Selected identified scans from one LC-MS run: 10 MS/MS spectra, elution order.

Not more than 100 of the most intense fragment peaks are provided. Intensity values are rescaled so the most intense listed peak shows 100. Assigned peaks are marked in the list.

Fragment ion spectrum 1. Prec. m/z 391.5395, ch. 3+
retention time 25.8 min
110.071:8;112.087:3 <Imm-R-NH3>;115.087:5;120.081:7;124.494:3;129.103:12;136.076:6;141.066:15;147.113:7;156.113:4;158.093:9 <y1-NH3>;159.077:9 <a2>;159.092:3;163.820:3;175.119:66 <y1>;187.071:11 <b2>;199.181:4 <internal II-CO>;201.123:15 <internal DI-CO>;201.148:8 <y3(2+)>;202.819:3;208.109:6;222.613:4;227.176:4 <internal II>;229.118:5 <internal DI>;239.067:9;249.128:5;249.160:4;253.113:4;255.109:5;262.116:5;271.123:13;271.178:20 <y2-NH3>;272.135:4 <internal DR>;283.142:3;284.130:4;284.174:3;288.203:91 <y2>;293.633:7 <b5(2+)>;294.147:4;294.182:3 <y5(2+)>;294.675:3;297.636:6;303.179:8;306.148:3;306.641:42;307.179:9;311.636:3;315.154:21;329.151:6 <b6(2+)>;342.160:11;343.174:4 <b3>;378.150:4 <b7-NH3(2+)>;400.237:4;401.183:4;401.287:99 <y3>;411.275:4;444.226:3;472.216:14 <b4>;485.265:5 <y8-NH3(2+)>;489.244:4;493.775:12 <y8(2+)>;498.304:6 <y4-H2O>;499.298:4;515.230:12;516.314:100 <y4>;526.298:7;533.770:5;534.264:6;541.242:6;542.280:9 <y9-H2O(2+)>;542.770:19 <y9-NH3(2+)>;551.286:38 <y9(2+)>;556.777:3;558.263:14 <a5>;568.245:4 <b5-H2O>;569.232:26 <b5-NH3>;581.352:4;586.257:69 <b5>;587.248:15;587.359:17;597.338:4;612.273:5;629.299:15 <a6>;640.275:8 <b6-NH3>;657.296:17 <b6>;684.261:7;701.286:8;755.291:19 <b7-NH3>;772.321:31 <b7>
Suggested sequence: ADRENADIIR - 99%
Mods: none
Precursor error: +1.8 ppm
Intensity explained: 68%
Backbone bonds with an ion: 9 of 9
Source protein: ATPase family AAA domain-containing protein 3A (Atad3a, Q3KRE0)
Residues the ladder does not order: none

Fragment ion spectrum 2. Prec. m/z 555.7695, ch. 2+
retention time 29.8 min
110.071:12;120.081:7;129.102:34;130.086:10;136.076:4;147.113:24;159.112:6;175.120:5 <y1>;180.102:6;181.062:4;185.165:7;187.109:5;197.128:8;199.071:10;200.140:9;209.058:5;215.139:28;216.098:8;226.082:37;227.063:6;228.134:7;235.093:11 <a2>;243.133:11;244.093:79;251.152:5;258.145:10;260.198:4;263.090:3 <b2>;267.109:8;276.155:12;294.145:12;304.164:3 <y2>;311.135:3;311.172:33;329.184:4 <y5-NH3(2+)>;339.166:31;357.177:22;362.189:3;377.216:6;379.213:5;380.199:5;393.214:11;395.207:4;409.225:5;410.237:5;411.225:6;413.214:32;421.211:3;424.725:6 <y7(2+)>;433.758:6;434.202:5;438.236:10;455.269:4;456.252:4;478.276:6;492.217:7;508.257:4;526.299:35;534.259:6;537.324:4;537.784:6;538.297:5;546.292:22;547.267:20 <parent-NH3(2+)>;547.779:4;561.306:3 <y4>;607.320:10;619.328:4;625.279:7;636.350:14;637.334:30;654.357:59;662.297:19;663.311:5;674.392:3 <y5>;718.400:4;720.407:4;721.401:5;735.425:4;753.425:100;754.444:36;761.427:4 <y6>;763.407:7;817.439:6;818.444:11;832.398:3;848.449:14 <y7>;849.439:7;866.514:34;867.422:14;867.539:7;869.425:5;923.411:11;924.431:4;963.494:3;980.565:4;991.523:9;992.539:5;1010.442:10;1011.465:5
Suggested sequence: C[Methylthio]LSSLKEER - 90%
Mods: methylthio (MMTS) blocking on C1
Precursor error: +3.2 ppm
Intensity explained: 6%
Backbone bonds with an ion: 6 of 8
Residues the ladder does not order: C1-L2, K6-E7
Another precursor seems to contribute: ENIVQLHEK (2+, m/z 555.30): y1 147.11, b2 244.09, y2 276.16, b3 357.18, b4 456.25, y4 526.30, y6 753.43, y7 866.51, b8 963.49, y8 980.57

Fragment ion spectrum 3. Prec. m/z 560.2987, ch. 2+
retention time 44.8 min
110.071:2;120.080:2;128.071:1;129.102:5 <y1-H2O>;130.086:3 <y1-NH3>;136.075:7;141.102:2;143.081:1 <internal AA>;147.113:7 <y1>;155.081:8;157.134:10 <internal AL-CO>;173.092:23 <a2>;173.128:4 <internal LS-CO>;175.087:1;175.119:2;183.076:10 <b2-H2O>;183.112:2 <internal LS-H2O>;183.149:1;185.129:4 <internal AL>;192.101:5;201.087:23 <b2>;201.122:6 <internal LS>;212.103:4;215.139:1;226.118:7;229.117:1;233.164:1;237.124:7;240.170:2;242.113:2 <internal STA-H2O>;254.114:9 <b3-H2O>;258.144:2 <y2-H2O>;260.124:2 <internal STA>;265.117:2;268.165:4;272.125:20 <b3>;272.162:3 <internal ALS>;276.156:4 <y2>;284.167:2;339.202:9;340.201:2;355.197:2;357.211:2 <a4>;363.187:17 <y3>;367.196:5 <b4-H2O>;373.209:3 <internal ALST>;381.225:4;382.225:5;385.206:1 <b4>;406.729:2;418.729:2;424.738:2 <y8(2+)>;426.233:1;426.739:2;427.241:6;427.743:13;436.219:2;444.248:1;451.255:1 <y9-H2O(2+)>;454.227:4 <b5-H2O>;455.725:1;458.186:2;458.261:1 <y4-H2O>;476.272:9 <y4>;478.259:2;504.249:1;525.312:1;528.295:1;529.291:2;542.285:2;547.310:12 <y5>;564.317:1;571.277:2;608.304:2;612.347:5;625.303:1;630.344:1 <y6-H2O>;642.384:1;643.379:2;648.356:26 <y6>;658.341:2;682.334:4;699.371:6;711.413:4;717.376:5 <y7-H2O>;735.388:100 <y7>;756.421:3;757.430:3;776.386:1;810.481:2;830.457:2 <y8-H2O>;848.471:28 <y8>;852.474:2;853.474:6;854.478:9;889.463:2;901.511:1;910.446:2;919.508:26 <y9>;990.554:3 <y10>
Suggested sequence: EAALSTALSEK - 99%
Mods: none
Precursor error: +0.8 ppm
Intensity explained: 67%
Backbone bonds with an ion: 10 of 10
Residues the ladder does not order: none

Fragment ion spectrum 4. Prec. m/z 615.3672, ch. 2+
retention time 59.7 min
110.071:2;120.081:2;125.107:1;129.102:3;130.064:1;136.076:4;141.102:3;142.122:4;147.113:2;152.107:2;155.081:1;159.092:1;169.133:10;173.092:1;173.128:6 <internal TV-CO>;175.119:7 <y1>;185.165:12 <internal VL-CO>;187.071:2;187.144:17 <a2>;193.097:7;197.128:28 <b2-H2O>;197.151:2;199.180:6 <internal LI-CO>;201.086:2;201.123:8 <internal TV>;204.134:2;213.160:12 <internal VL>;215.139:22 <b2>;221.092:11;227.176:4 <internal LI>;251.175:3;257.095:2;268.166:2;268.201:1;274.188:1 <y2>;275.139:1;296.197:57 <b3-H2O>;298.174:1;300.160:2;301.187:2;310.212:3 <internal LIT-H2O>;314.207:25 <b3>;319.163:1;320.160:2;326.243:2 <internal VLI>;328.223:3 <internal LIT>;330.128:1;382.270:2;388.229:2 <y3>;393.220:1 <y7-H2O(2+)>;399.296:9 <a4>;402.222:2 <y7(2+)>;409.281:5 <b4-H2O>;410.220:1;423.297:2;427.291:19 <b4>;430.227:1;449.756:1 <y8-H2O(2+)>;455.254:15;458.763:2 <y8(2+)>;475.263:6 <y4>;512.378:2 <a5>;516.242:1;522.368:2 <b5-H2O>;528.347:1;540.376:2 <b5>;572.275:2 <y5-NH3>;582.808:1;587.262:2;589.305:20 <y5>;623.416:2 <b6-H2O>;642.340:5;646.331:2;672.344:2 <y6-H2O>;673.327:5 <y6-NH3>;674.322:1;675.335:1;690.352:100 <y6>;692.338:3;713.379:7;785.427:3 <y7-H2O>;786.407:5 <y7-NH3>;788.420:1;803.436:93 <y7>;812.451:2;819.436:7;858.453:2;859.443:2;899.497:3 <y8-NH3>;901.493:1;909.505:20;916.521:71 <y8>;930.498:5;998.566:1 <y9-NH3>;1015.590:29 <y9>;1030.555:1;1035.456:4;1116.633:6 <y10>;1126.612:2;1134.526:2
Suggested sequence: LTVLITNSNVR - 99%
Mods: none
Precursor error: +4.8 ppm
Intensity explained: 78%
Backbone bonds with an ion: 10 of 10
Source protein: Galactokinase (Galk1, A0A8I6ARU6)
Residues the ladder does not order: none

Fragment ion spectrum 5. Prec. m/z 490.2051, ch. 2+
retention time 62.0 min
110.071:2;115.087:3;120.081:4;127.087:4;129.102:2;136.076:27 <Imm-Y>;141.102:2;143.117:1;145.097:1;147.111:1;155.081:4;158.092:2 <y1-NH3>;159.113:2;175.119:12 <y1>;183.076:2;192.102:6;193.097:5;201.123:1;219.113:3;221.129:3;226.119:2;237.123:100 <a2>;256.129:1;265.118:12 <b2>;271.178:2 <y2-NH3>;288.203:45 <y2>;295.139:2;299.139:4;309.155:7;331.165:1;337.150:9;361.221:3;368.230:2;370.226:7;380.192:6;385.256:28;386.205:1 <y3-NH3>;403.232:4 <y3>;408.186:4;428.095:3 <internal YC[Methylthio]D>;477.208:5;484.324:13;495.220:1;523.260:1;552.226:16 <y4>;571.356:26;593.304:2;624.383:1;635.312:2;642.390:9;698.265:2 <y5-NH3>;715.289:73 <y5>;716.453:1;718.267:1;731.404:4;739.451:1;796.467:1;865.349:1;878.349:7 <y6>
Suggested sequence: TYYC[Methylthio]DLR - 99%
Mods: methylthio (MMTS) blocking on C4
Precursor error: +1.8 ppm
Intensity explained: 62%
Backbone bonds with an ion: 6 of 6
Source protein: Mitochondrial carrier 2 (Mtch2, A0A8I6AK45)
Residues the ladder does not order: none

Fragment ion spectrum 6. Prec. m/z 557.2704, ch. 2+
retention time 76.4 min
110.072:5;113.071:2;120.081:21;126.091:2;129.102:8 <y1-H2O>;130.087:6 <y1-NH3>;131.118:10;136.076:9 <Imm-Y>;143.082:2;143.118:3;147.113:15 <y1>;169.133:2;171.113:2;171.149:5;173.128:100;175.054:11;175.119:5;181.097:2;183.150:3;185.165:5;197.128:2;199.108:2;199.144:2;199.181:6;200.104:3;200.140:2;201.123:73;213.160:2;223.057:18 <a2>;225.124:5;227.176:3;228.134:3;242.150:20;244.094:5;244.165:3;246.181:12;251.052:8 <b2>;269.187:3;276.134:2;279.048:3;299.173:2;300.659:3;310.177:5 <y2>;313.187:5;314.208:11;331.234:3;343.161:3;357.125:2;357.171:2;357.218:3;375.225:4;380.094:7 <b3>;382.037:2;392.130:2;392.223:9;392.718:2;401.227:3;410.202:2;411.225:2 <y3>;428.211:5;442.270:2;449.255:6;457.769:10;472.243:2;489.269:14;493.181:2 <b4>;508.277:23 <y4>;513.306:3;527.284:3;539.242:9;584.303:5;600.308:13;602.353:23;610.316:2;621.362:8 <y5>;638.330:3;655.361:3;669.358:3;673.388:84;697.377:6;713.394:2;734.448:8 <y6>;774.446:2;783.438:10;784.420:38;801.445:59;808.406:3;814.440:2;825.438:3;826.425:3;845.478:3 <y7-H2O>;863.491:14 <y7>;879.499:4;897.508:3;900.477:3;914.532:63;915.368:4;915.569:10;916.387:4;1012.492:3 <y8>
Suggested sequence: TC[Methylthio]ELLPTYK - 90%
Mods: methylthio (MMTS) blocking on C2
Precursor error: +1.5 ppm
Intensity explained: 15%
Backbone bonds with an ion: 8 of 8
Source protein: Serpin family B member 9 (Serpinb9, A0A8I6A0T8)
Residues the ladder does not order: none

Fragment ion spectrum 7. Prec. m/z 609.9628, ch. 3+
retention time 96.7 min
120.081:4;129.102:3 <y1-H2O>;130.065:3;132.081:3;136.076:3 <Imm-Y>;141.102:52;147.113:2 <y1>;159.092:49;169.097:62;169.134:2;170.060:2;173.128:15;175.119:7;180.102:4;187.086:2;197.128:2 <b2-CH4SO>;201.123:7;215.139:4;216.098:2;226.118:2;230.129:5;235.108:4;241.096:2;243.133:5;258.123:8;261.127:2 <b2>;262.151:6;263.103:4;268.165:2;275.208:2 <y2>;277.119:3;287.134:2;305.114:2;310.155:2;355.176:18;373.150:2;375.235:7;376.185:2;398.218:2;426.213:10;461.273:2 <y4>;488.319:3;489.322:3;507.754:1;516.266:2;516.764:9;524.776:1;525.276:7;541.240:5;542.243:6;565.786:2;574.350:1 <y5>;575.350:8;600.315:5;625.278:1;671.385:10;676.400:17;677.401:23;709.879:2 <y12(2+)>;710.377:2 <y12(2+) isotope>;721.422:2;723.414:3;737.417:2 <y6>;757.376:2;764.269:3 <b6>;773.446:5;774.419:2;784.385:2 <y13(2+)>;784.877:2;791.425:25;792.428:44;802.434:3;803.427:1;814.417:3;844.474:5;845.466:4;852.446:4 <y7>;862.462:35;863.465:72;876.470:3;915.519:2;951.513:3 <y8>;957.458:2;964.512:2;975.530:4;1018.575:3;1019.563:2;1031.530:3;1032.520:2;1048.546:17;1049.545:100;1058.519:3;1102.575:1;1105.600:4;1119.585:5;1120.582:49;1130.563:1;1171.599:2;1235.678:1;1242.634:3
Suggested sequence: LM[Oxidation]C[Methylthio]PQEIVDYIADKK - 90%
Mods: oxidation on M2 and methylthio (MMTS) blocking on C3
Precursor error: +2.7 ppm
Intensity explained: 4%
Backbone bonds with an ion: 10 of 14
Source protein: Acyl carrier protein (Ndufab1, A6I8V9)
Residues the ladder does not order: L1-M2, P4-E6, A12-D13

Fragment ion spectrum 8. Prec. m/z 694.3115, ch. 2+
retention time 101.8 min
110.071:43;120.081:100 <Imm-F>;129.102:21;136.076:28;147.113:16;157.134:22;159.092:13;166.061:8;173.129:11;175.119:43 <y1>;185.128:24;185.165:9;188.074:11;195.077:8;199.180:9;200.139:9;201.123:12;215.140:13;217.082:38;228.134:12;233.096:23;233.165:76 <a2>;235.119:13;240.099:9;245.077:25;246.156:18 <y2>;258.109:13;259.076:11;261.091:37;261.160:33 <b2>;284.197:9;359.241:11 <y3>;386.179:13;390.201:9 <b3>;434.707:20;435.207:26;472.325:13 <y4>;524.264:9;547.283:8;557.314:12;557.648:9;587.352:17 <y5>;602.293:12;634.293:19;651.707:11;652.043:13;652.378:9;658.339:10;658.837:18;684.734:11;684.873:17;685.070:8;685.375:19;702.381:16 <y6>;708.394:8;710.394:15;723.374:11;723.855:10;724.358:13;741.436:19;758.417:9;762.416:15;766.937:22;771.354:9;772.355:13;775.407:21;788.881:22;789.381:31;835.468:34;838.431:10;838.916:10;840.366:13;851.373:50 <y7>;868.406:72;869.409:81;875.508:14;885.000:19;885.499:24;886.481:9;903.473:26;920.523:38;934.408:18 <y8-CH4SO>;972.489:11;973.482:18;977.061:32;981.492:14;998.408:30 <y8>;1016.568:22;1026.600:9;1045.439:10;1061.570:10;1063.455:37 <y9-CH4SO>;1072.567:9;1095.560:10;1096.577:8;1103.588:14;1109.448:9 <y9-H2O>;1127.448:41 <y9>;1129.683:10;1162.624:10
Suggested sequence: FLEM[Oxidation]C[Methylthio]DDLLAR - 99%
Mods: oxidation on M4 and methylthio (MMTS) blocking on C5
Precursor error: +7.4 ppm
Intensity explained: 26%
Backbone bonds with an ion: 9 of 10
Source protein: Heat shock 70 kDa protein 4 (Hspa4, O88600)
Residues the ladder does not order: F1-L2

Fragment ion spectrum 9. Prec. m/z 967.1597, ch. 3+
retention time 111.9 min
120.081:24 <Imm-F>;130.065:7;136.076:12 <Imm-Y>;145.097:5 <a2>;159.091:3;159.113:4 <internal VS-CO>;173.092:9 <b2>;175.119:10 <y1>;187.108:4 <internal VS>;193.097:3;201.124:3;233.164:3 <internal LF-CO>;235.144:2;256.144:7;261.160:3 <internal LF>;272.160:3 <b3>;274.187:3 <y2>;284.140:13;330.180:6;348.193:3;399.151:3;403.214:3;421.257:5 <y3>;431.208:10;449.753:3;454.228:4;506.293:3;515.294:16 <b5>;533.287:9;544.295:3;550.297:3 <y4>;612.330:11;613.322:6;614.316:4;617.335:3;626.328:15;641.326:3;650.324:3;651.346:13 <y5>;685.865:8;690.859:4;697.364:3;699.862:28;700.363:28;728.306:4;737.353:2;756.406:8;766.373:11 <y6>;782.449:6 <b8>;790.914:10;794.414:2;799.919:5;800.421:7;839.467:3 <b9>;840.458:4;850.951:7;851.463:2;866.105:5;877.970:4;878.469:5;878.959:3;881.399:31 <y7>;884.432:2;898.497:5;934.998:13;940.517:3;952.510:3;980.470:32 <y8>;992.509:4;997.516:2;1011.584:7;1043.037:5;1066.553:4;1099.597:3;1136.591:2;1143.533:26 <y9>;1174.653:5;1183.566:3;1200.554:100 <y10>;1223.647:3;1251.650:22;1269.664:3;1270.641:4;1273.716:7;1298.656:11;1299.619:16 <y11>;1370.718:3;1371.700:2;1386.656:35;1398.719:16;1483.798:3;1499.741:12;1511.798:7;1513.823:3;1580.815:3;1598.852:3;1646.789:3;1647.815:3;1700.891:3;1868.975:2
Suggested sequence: TAVSRPGLGKPLFM[Oxidation]EVGYVDDTEFVR - 99%
Mods: oxidation on M14
Precursor error: -0.5 ppm
Intensity explained: 42%
Backbone bonds with an ion: 16 of 25
Source protein: MHC class I protein (RT1-CE2, Q861Q3)
Residues the ladder does not order: T1-A2, S4-R5, P6-L8, K10-E15

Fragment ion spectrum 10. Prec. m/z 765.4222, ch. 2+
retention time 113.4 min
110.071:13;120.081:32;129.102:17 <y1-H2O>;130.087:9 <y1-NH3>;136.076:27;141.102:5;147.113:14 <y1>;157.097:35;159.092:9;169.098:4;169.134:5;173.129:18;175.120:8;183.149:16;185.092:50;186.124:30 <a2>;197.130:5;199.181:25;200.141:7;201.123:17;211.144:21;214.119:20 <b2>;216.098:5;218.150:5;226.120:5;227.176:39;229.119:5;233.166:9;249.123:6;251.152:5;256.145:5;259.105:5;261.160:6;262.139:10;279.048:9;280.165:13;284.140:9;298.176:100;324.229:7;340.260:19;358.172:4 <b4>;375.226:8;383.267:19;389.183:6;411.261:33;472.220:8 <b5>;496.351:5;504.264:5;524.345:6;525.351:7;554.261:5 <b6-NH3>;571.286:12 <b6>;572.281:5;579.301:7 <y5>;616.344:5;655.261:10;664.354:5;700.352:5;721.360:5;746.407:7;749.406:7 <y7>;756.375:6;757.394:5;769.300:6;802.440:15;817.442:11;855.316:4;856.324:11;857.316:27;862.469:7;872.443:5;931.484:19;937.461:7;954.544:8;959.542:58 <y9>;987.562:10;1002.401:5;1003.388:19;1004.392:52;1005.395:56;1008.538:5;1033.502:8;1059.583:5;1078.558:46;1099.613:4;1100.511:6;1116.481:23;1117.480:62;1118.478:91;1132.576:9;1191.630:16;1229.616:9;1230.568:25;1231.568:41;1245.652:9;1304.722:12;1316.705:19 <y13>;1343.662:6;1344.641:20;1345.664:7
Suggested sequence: NVSGNVPLAVC[Methylthio]GLLK - 90%
Mods: methylthio (MMTS) blocking on C11
Precursor error: +12.6 ppm
Intensity explained: 13%
Backbone bonds with an ion: 7 of 14
Residues the ladder does not order: N1-V2, S3-G4, P7-L8, A9-V10, C11-L14

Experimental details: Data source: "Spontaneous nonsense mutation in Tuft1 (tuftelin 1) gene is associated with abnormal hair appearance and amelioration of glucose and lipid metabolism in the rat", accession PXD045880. The sample originates from Rattus norvegicus. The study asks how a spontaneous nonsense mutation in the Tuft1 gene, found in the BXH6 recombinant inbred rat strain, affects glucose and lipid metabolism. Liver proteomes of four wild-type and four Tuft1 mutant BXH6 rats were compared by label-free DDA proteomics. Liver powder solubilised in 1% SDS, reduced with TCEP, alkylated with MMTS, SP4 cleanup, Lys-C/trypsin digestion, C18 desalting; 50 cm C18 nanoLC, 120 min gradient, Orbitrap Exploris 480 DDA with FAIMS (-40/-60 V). Proteolysis was carried out with trypsin. Measured on Orbitrap Exploris 480 (HCD).